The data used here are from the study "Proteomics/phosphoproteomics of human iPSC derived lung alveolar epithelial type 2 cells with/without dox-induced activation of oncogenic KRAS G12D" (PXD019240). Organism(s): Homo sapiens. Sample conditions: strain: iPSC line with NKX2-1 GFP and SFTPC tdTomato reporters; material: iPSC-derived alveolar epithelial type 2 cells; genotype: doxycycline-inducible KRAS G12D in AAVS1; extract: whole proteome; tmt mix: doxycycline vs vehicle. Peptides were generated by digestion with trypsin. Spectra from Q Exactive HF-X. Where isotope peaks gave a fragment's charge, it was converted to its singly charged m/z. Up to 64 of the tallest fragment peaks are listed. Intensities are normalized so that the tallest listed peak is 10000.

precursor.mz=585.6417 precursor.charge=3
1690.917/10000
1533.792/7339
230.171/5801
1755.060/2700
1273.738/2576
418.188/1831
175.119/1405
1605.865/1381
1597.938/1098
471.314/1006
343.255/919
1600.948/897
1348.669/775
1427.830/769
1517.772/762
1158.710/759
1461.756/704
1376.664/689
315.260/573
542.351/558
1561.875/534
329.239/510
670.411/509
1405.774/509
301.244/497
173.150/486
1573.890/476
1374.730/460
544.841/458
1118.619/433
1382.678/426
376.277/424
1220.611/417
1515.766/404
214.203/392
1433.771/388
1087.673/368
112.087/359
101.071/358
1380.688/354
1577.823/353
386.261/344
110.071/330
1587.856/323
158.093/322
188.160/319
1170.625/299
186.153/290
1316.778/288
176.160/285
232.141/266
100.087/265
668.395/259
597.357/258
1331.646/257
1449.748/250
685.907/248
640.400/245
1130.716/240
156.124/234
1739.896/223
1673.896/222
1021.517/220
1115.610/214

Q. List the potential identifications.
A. [+229.1629]-LQAQMK[+229.1629]DC[+57.0215]M[+15.9949]R 0.95

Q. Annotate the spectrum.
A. [(101.071, "imm(Q)"), (112.087, "imm(R-17)"), (158.093, "y1-17"), (175.119, "y1"), (230.171, "intact tag"), (315.260, "a1"), (343.255, "b1"), (418.188, "y3-64"), (471.314, "b2"), (542.351, "b3"), (670.411, "b4"), (1021.517, "y6-64"), (1130.716, "a6"), (1158.710, "b6"), (1220.611, "y8-64"), (1273.738, "b7"), (1348.669, "y9-64"), (1405.774, "a8"), (1433.771, "b8")]

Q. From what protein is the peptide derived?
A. Myosin-9 (MYH9, P35579), residues 1643 to 1652.

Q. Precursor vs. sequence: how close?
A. -0.6 ppm, based on a calculated m/z of 585.6420.

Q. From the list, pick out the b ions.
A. b1, b2, b3, b4, b6, b7 and b8.

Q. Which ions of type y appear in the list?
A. y1.